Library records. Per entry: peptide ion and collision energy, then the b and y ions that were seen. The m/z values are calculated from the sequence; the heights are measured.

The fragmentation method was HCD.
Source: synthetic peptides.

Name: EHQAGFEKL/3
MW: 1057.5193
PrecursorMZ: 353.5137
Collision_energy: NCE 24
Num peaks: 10
132.102 43 y1
260.197 74 y2
267.109 53 b2
268.658 64 y4(2+)
389.239 100 y3
395.167 87 b3
466.204 19 b4
523.226 41 b5
536.308 72 y4
593.329 41 y5

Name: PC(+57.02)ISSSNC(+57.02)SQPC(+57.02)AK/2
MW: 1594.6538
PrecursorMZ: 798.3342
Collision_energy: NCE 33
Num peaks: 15
147.113 7 y1
218.150 9 y2
258.091 100 b2
371.175 21 b3
378.181 8 y3
458.207 11 b4
475.233 100 y4
690.324 11 y6
850.355 8 y7
964.398 9 y8
1051.430 25 y9
1138.462 24 y10
1225.494 55 y11
1338.578 28 y12
1498.608 8 y13

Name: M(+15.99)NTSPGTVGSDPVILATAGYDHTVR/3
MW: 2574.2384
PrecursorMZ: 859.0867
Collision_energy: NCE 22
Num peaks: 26
175.119 2 y1
262.086 21 b2
363.133 13 b3
450.165 28 b4
510.249 2 y9(2+)
512.294 2 y4
705.287 3 b7
756.912 4 y14(2+)
790.384 3 y6
804.356 7 b8
814.426 2 y15(2+)
847.406 24 y7
857.942 2 y16(2+)
886.452 24 y17(2+)
918.443 5 y8
935.987 12 y18(2+)
986.510 3 y19(2+)
1015.021 4 y20(2+)
1019.490 6 y9
1063.547 100 y21(2+)
1090.528 5 y10
1107.063 22 y22(2+)
1151.536 6 b23(2+)
1157.587 9 y23(2+)
1203.612 3 y11
1259.557 3 b13

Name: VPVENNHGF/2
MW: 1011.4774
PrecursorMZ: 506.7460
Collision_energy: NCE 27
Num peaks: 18
166.086 1 y1
197.128 11 b2
223.108 2 y2
296.197 1 b3
360.167 1 y3
395.696 3 b7(2+)
408.685 1 y7(2+)
424.206 4 b8(2+)
425.239 1 b4
457.212 100 y8(2+)
474.210 1 y4
539.282 1 b5
588.253 4 y5
653.325 1 b6
717.295 15 y6
790.384 2 b7
816.363 19 y7
913.416 13 y8

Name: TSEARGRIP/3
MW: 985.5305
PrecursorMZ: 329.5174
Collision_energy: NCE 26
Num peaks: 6
116.071 8 y1
189.087 3 b2
335.211 27 y6(2+)
399.733 29 y7(2+)
442.277 2 y4
443.249 100 y8(2+)